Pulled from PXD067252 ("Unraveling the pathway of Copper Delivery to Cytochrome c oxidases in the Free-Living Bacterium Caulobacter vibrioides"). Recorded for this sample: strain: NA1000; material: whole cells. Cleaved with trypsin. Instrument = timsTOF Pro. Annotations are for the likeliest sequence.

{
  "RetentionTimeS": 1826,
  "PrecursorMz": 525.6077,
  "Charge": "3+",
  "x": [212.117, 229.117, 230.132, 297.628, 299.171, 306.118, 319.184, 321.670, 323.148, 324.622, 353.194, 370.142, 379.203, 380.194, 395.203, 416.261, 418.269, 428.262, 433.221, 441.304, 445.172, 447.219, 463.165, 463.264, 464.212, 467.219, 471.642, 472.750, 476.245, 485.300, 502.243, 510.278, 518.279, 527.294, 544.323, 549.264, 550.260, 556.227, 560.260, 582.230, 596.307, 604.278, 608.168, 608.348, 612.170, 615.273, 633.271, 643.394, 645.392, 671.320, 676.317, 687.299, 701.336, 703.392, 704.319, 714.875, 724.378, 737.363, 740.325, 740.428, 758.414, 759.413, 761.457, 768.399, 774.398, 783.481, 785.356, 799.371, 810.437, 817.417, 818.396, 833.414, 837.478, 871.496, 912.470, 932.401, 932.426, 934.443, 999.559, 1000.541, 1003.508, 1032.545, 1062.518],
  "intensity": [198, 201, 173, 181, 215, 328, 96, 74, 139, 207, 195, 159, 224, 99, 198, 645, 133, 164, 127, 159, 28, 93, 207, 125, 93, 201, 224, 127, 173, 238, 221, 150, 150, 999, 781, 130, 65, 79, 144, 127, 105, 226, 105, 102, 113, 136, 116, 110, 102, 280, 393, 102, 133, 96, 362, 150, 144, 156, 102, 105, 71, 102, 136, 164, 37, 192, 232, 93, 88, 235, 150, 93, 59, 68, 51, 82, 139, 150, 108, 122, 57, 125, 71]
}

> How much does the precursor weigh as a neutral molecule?
1573.801 Da, i.e. (m/z − 1.00728) × 3.

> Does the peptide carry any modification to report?
No reportable modification.

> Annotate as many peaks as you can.
internal QGI at 299.17 | internal QHG at 323.15 | y4 at 416.26 | y9-NH3^2+ at 463.26 | y5-NH3 at 527.29 | y5 at 544.32 | b5-H2O at 615.27 | b5 at 633.27 | y6 at 643.39 | a6 at 676.32 | b6-NH3 at 687.30 | b6 at 704.32 | y7 at 758.41 | y8 at 871.50 | b8 at 932.43 | y10 at 999.56

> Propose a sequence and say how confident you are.
FYQHGAIDVQGIAR
Confidence: 99%
Could also be: none

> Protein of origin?
Multimodular transpeptidase-transglycosylase PbpC (pbpC, A0A0H3CES2), residues 175 to 188.